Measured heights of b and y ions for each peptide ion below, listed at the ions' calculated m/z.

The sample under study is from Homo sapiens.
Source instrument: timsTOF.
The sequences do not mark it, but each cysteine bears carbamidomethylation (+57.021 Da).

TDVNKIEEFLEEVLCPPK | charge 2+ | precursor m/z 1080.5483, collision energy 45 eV
pk 217.082 999 (b2)
pk 244.166 553 (y2)
pk 501.249 636 (y4)
pk 558.288 553 (b5)
pk 614.333 702 (y5)
pk 671.372 537 (b6)
pk 713.401 586 (y6)
pk 800.415 495 (b7)
pk 842.444 545 (y7)
pk 971.487 619 (y8)
pk 1189.610 561 (b10)
pk 1231.639 339 (y10)

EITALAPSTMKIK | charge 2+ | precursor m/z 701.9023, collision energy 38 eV
pk 243.134 92 (b2)
pk 260.197 156 (y2)
pk 344.182 430 (b3)
pk 388.292 124 (y3)
pk 415.219 130 (b4)
pk 519.332 139 (y4)
pk 528.303 214 (b5)
pk 599.340 255 (b6)
pk 620.380 237 (y5)
pk 707.412 222 (y6)
pk 804.465 999 (y7)
pk 875.502 918 (y8)
pk 988.586 267 (y9)
pk 1015.513 199 (b10)
pk 1059.623 195 (y10)
pk 1160.671 255 (y11)

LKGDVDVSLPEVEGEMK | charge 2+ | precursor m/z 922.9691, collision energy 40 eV
pk 242.186 599 (b2)
pk 414.235 384 (b4)
pk 464.217 999 (y4)
pk 628.330 722 (b6)
pk 692.328 446 (y6)
pk 727.398 461 (b7)
pk 814.430 692 (b8)
pk 821.371 476 (y7)
pk 918.424 461 (y8)
pk 927.515 238 (b9)
pk 1031.508 577 (y9)
pk 1118.540 645 (y10)
pk 1431.704 384 (y13)
pk 1567.785 761 (b15)
pk 1603.752 430 (y15)

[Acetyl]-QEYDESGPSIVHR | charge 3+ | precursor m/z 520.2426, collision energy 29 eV
pk 262.669 127 (y4++)
pk 300.119 100 (b2)
pk 306.185 121 (y5++)
pk 312.178 286 (y2)
pk 354.711 410 (y6++)
pk 383.222 216 (y7++)
pk 411.246 999 (y3)
pk 426.738 116 (y8++)
pk 463.182 77 (b3)
pk 491.259 87 (y9++)
pk 524.330 316 (y4)
pk 548.773 473 (y10++)
pk 578.209 101 (b4)
pk 611.362 853 (y5)
pk 630.304 259 (y11++)
pk 694.826 185 (y12++)
pk 707.252 177 (b5)
pk 708.415 616 (y6)
pk 765.437 337 (y7)
pk 794.284 61 (b6)
pk 851.305 72 (b7)
pk 852.469 201 (y8)
pk 981.511 75 (y9)
pk 1035.390 107 (b9)
pk 1096.538 66 (y10)

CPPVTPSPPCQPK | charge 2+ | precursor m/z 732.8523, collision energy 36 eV
pk 372.224 760 (y3)
pk 454.212 923 (b4)
pk 555.260 999 (b5)
pk 629.308 521 (y5)
pk 726.360 565 (y6)
pk 910.445 630 (y8)
pk 1011.493 858 (y9)
pk 1110.561 815 (y10)
pk 1207.614 402 (y11)

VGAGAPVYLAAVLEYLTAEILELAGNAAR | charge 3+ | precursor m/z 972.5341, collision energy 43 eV
pk 228.134 22 (b3)
pk 246.156 59 (y2)
pk 285.156 64 (b4)
pk 317.193 97 (y3)
pk 336.693 15 (y7++)
pk 356.193 281 (b5)
pk 431.236 182 (y4)
pk 453.246 67 (b6)
pk 457.756 14 (y9++)
pk 488.258 999 (y5)
pk 514.298 27 (y10++)
pk 552.314 130 (b7)
pk 559.295 866 (y6)
pk 578.820 10 (y11++)
pk 614.338 19 (y12++)
pk 664.862 24 (y13++)
pk 672.379 457 (y7)
pk 715.377 110 (b8)
pk 721.404 29 (y14++)
pk 801.421 695 (y8)
pk 802.936 17 (y15++)
pk 828.461 187 (b9)
pk 867.457 11 (y16++)
pk 899.499 186 (b10)
pk 914.505 701 (y9)
pk 923.999 21 (y17++)
pk 970.536 162 (b11)
pk 973.533 20 (y18++)
pk 1009.052 18 (y19++)
pk 1027.589 312 (y10)
pk 1044.570 8 (y20++)
pk 1069.604 267 (b12)
pk 1101.112 22 (y21++)
pk 1156.632 289 (y11)
pk 1182.644 9 (y22++)
pk 1182.688 92 (b13)
pk 1227.669 169 (y12)
pk 1280.705 26 (y24++)
pk 1311.731 61 (b14)
pk 1328.717 116 (y13)
pk 1380.253 14 (y27++)
pk 1441.801 65 (y14)
pk 1474.794 37 (b15)
pk 1587.878 24 (b16)
pk 1604.864 9 (y15)
pk 1688.926 7 (b17)

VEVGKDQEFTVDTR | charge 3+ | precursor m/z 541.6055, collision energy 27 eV
pk 229.118 860 (b2)
pk 276.167 542 (y2)
pk 328.187 373 (b3)
pk 369.693 591 (y6++)
pk 391.194 348 (y3)
pk 490.262 552 (y4)
pk 513.303 422 (b5)
pk 516.753 383 (b9++)
pk 591.310 979 (y5)
pk 619.804 422 (y10++)
pk 628.330 144 (b6)
pk 648.315 507 (y11++)
pk 697.849 999 (y12++)
pk 738.378 328 (y6)
pk 756.389 636 (b7)
pk 762.370 636 (y13++)
pk 867.421 403 (y7)
pk 885.431 348 (b8)
pk 995.479 333 (y8)
pk 1032.500 447 (b9)
pk 1110.506 194 (y9)